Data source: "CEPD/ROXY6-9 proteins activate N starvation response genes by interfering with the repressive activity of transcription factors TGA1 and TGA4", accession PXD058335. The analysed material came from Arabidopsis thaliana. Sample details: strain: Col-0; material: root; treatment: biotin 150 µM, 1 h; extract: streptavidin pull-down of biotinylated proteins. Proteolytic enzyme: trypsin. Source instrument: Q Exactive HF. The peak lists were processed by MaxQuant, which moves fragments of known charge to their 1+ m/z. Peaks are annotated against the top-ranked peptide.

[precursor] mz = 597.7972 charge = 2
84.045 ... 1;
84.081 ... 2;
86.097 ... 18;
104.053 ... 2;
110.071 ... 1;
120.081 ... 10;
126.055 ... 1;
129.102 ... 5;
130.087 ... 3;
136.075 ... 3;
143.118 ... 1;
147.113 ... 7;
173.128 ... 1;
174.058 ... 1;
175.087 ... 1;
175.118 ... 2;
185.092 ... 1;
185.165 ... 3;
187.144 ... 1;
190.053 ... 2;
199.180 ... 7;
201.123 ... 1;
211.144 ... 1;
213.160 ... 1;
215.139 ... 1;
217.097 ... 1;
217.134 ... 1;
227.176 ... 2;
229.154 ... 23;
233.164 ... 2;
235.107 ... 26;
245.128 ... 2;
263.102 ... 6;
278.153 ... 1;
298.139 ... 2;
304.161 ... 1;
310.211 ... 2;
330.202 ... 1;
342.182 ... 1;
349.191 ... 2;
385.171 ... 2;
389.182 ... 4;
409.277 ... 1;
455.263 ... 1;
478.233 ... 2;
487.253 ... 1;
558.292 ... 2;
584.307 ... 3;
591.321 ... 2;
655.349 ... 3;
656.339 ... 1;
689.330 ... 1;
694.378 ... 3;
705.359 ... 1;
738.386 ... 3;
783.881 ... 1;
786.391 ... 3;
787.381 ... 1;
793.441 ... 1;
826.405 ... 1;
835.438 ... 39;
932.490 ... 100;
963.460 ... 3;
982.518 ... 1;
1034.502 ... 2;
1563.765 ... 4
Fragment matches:
  147.11 y1 +K
  278.15 y2 +M
  349.19 y3 +A
  478.23 y4 +E
  591.32 y5 +I
  738.39 y6 +F
  835.44 y7 +P
  932.49 y8 +P
  263.10 b2 +DF
  129.10 y1-H2O
  130.09 y1-NH3
  235.11 a2
  217.13 int(FP-CO)
  245.13 int(FP)
  342.18 int(FPP)
  455.26 int(PPFI)
  487.25 int(PFIE)
  558.29 int(PFIEA)
  584.31 int(PPFIE)
  655.35 int(PPFIEA)
  689.33 int(PFIEAM)
  84.05 E-H2O immonium
  84.08 K-NH3 immonium
  86.10 L/I immonium
  104.05 M immonium
  120.08 F immonium
Likeliest peptide: DFPPFIEAMK
Chance of being right: 99%
Molecular formula: C57H83N11O15S
Theoretical neutral mass: 1193.5791 Da
Precursor error: +0.6 ppm
Backbone bonds with an ion: 8 of 9
Order taken from the database: D1-F2